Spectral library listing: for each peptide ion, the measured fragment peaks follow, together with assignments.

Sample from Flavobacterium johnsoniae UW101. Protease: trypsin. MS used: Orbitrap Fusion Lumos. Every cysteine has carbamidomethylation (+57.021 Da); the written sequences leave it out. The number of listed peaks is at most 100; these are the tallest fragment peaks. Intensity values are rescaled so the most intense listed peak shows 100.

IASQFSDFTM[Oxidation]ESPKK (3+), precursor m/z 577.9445
[147.3595,21]
[157.1329,66] = a2
[159.0763,27]
[159.6703,20]
[167.0898,23]
[169.0962,31]
[175.1183,46]
[181.8322,21]
[185.1279,50] = b2
[187.1068,38]
[188.1034,22]
[193.0957,23]
[193.4285,27]
[198.0870,28]
[198.4021,21]
[201.8682,24]
[211.6405,24]
[215.1022,78]
[216.0972,66]
[219.6125,23]
[226.1546,42]
[257.4190,24]
[286.1393,31]
[351.9049,25]
[372.2607,41] = y3
[400.2657,92]
[408.9969,27]
[459.7001,30]
[521.7980,29]
[613.3751,47]
[666.8089,41] = y11 2+
[728.4026,90]
[836.4124,49] = y7
[841.4880,41]
[898.5070,100]
[915.5165,31]
[919.4840,34] = y8-CH4SO
[983.4827,37] = y8
[1012.5546,38]
[1013.5388,63]
[1098.5121,32] = y9
[1185.5494,51] = y10
[1332.6000,37] = y11
Probability: 99%

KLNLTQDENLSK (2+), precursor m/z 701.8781
[129.1014,100] = y1-H2O
[130.0854,11] = y1-NH3
[133.0425,3]
[135.8344,2]
[136.7935,3]
[140.4456,3]
[147.1120,22] = y1
[155.0806,6]
[173.1275,13]
[197.1637,14]
[198.1225,6]
[200.1389,8] = internal-LN-CO
[204.1334,6]
[214.1902,4] = a2
[216.1335,12] = y2-H2O
[224.1749,7] = b2-H2O
[225.1585,4] = b2-NH3
[228.1333,19] = internal-LN
[234.1438,50] = y2
[241.2016,5]
[242.1856,15] = b2
[255.5285,3]
[256.1293,4]
[311.2064,8]
[338.2173,6] = b3-H2O
[339.2007,14] = b3-NH3
[347.2273,14] = y3
[356.2283,9] = b3
[357.1784,4] = internal-ENL
[359.1191,4] = internal-DEN
[441.3167,16] = a4
[452.2861,5] = b4-NH3
[461.2695,13] = y4
[469.3112,9] = b4
[528.7720,5] = b9 2+
[570.3574,6] = b5
[577.0773,4]
[588.2261,4]
[590.3118,19] = y5
[592.7635,5]
[593.8416,4]
[600.2637,4]
[601.7679,8]
[683.2892,4]
[692.8730,7] = parent-H2O 2+
[693.3682,20] = parent-NH3 2+
[698.4193,4] = b6
[705.3384,16] = y6
[722.2994,5]
[761.5056,3]
[813.3683,5]
[813.4437,18] = b7
[815.3835,6] = y7-H2O
[816.3680,5] = y7-NH3
[821.6123,4]
[833.3979,15] = y7
[883.4122,5]
[917.3259,4]
[917.4223,4] = y8-NH3
[928.4286,6]
[934.4426,65] = y8
[942.4839,12] = b8
[947.4019,5]
[1021.4876,4]
[1029.5228,5] = y9-H2O
[1039.5129,10]
[1047.5229,17] = y9
[1056.5264,34] = b9
[1105.4751,5]
[1106.4751,7]
[1124.5889,5]
[1141.6108,5] = a10
[1143.5520,5] = y10-H2O
[1144.5460,12] = y10-NH3
[1161.5673,63] = y10
[1169.6110,17] = b10
[1202.5275,6]
[1256.6451,11] = b11
[1274.6514,30] = y11
[1285.6302,7]
Probability: 99%

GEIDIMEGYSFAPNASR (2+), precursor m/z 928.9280
[151.4288,4]
[153.0926,4]
[159.0763,10] = a2
[171.1131,4]
[173.6594,3]
[174.2611,3]
[175.1186,13] = y1
[186.0875,4] = internal-NA
[187.0712,25] = b2
[201.1234,11] = internal-ID-CO
[212.1026,6] = internal-PN
[223.2444,5]
[223.2570,5]
[229.1182,19] = internal-ID
[259.3965,4]
[261.0901,8] = internal-ME
[262.1513,10] = y2
[272.1609,5] = a3
[283.1407,8] = internal-APN
[294.1819,9]
[300.1555,13] = b3
[302.0979,6]
[313.1876,5]
[318.1121,10] = internal-MEG
[336.2556,4]
[345.6852,5]
[357.1233,5]
[358.1607,4] = internal-EID
[359.8988,5]
[397.1719,5] = b4-H2O
[415.1826,43] = b4
[422.2396,7]
[453.1997,5]
[500.2720,5]
[501.4245,4]
[527.2582,23] = y5-NH3
[544.2845,62] = y5
[607.3192,7]
[612.1632,5]
[615.3218,26] = y6
[678.3558,5]
[707.2558,6]
[762.3915,19] = y7
[806.4185,5]
[849.4218,56] = y8
[1012.4853,31] = y9
[1051.4891,5] = y10-H2O
[1069.5059,100] = y10
[1180.5352,10] = y11-H2O
[1198.5492,74] = y11
[1312.5757,6]
[1329.5890,77] = y12
[1374.7052,5]
[1442.6709,12] = y13
[1557.7000,14] = y14
Probability: 99%